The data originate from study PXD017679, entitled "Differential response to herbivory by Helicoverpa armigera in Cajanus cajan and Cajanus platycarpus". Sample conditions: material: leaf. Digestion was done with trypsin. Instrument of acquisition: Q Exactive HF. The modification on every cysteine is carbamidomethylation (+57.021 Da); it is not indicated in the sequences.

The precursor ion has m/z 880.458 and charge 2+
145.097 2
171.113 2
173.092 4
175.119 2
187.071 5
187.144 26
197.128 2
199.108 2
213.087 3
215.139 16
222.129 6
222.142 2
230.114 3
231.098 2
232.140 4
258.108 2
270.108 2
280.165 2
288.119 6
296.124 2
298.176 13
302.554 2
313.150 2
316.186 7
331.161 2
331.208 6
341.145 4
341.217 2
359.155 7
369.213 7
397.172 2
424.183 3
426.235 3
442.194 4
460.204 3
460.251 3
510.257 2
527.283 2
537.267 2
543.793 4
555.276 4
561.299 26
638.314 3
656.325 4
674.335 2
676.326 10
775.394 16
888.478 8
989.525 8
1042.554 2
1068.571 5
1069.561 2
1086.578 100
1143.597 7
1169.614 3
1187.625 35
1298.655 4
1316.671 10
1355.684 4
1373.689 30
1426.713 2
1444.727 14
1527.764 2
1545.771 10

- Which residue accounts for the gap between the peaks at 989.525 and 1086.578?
  The peaks are 97.053 apart, matching proline (P) with residue mass 97.053.

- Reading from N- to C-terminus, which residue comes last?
  Arginine (R)

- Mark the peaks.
  y1 175.119
y2 232.140
y3 331.208
y4 460.251
y5 561.299
y6 676.326
y7 775.394
y8 888.478
y9 989.525
y10 1086.578
y10^2 543.793
y11 1187.625
y12 1316.671
y13 1373.689
y14 1444.727
y15 1545.771
b2 215.139
b3 316.186
b7 674.335
y10-H2O 1068.571
y10-NH3 1069.561
y11-H2O 1169.614
y12-H2O 1298.655
y13-H2O 1355.684
y14-H2O 1426.713
y15-H2O 1527.764
b2-H2O 197.128
b3-H2O 298.176
b4-H2O 369.213
b5-H2O 426.235
b6-H2O 555.276
b7-H2O 656.325
a2 187.144
TA-CO internal 145.097
TP-CO internal 171.113
TA internal 173.092
GE internal 187.071
TP internal 199.108
ET-H2O internal 213.087
TAG internal 230.114
ET internal 231.098
AGE internal 258.108
GET-H2O internal 270.108
GET internal 288.119
TAGE internal 359.155

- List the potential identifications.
  1) TLTAGETPTIVDTEVGR: 99%

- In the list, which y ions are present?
  y1, y2, y3, y4, y5, y6, y7, y8, y9, y10, y11, y12, y13, y14 and y15.

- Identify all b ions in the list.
  b2, b3 and b7.